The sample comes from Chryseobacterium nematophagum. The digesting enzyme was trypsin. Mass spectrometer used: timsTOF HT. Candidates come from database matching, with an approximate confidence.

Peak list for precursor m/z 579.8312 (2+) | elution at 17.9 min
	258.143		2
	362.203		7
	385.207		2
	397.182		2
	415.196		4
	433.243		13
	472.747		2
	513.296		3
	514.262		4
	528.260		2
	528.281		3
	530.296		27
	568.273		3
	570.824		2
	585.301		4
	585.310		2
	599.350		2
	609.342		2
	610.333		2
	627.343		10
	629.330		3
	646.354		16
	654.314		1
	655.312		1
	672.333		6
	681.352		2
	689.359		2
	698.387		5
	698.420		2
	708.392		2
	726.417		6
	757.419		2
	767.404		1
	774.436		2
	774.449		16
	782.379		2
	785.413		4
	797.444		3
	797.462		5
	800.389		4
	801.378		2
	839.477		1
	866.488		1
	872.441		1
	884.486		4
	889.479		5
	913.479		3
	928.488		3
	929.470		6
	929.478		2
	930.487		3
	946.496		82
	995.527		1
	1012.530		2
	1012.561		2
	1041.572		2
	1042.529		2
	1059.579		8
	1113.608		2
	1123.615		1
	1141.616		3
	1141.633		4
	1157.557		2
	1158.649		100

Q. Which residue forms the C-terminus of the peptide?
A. Lysine, K.

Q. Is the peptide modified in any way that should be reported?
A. Nope.

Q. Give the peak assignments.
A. 362.203 (y3); 433.243 (y4); 646.354 (y6); 774.449 (y7); 889.479 (y8); 946.496 (y9); 1059.579 (y10); 530.296 (y10^2); 385.207 (b4); 513.296 (b5); 627.343 (b6); 726.417 (b7); 797.444 (b8); 884.486 (b9); 1012.530 (b10); 258.143 (y2-NH3); 629.330 (y6-NH3); 757.419 (y7-NH3); 872.441 (y8-NH3); 928.488 (y9-H2O); 929.470 (y9-NH3); 1041.572 (y10-H2O); 609.342 (b6-H2O); 708.392 (b7-H2O); 866.488 (b9-H2O); 995.527 (b10-NH3); 599.350 (a6); 698.420 (a7); 570.824 (precursor-H2O^2); 1158.649 (precursor); 415.196 (internal GDKN)

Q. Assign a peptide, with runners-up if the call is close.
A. VLGDKNVASQK - 0.99

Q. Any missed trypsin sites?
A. 1, on the C-terminal side of K5.

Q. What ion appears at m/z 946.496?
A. The signal at m/z 946.496 corresponds to y9, namely the last 9 residues (GDKNVASQK), charge 1+.

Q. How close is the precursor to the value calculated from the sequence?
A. With a calculated m/z of 579.8275, the error comes to +6.4 ppm.